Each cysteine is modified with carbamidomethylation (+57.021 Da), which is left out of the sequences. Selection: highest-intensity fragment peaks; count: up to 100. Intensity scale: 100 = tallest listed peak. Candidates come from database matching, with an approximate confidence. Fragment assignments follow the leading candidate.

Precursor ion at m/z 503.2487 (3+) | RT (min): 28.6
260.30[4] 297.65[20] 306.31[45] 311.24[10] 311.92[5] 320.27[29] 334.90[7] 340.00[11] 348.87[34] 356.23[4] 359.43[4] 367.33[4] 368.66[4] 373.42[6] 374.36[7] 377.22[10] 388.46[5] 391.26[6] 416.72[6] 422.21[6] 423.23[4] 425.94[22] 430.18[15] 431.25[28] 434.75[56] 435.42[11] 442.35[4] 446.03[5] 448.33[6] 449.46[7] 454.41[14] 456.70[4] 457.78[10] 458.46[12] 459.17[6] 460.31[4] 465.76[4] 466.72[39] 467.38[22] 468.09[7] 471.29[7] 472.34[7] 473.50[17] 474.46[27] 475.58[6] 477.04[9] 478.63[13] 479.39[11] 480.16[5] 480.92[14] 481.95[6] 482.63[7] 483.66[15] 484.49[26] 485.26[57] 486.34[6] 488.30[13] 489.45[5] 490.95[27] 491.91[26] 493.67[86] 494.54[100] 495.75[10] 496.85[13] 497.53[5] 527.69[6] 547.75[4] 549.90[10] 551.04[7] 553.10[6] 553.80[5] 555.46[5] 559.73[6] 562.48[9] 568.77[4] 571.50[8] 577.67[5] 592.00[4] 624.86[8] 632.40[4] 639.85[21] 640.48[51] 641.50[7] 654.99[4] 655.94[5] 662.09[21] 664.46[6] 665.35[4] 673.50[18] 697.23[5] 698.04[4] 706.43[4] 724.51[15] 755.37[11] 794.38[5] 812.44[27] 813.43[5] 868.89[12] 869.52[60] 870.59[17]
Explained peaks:
- y2, 367.33
- y3, 454.41
- y4, 640.48
- y5, 755.37
- y6, 812.44
- y7, 869.52
- y12(2+), 673.50
- b2, 260.30
- b4, 374.36
- b6(2+), 320.27
- b7(2+), 348.87
- b8(2+), 377.22
- b9(2+), 434.75
- b11(2+), 571.50
- b5-NH3, 485.26
- b5-NH3 iso1, 486.34
- y4 iso1, 641.50
- y6 iso1, 813.43
- y7 iso1, 870.59
ID: R[+6.0201]PGGQHGGDWSWR[+6.0201]
P(correct): 0.99
Competing matches: -
PTMs: a heavy SILAC label on R1 and a heavy SILAC label on R13
Elemental formula: C53[13C]12H90N24O18
Monoisotopic mass: 1506.7268 Da
Precursor error: -1.6 ppm
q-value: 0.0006
Protein match: Mannosyl-oligosaccharide glucosidase (Mogs, Q80UM7)
Stretches of unproven order: Q5-H6, W12-R13

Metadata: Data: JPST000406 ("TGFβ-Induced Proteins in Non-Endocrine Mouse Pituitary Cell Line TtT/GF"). Species: Mus musculus. The sample: strain: TtT/GF; material: cultured cells; silac mix: vehicle (light) and TGFβ (heavy); fraction: fraction 22. The proteins were cleaved with trypsin. Data acquired on LTQ Orbitrap. Low-resolution MS/MS; allow 0.5 m/z on fragment masses.